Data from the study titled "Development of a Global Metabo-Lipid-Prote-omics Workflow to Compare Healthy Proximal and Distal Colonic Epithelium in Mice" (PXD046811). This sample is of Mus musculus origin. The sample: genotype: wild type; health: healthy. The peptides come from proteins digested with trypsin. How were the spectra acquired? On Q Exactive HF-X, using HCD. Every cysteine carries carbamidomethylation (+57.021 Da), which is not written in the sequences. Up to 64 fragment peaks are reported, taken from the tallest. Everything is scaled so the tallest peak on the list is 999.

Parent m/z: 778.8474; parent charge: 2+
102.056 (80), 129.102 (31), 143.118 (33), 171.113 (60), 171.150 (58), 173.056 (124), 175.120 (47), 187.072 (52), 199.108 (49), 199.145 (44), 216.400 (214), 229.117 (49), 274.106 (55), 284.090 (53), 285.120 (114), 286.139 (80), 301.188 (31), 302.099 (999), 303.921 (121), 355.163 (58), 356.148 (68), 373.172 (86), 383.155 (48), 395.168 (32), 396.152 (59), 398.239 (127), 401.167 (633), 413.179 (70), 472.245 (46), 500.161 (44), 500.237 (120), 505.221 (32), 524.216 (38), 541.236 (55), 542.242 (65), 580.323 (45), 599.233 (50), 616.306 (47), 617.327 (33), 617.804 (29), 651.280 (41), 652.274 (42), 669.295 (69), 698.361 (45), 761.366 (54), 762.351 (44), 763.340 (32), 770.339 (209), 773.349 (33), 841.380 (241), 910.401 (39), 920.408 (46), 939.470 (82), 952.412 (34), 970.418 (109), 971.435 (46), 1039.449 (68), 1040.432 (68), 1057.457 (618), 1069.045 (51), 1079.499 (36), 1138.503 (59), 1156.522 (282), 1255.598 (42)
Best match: DGEVVSEATQQQHE (prob. 0.99)
Modifications: none | Molecular formula: C62H97N19O28 | Calculated mass: 1555.6750 Da | Precursor error: +3.3 ppm | Explained intensity: 72% | Bonds covered: 11 of 13 | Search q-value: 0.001 | Species: Mus musculus | Neutral mass: 1555.680 Da | Cleavage: one end was not made by the enzyme | Order not fixed by the main ion series: D1-G2, H13-E14
Peaks accounted for: 102.056 is imm(E); 171.150 is int VV-CO; 173.056 is b2; 187.072 is int GE; 199.145 is int VV; 229.117 is int EV; 274.106 is a3; 284.090 is b3-H2O; 285.120 is y2; 286.139 is int GEV; 302.099 is b3; 373.172 is a4; 383.155 is b4-H2O; 395.168 is y3-H2O; 396.152 is y3-NH3; 401.167 is b4; 413.179 is y3; 472.245 is a5; 500.237 is b5; 541.236 is y4; 651.280 is y5-H2O; 652.274 is y5-NH3; 669.295 is y5; 770.339 is y6; 841.380 is y7; 952.412 is y8-H2O; 970.418 is y8; 1039.449 is y9-H2O; 1040.432 is y9-NH3; 1057.457 is y9; 1156.522 is y10; 1255.598 is y11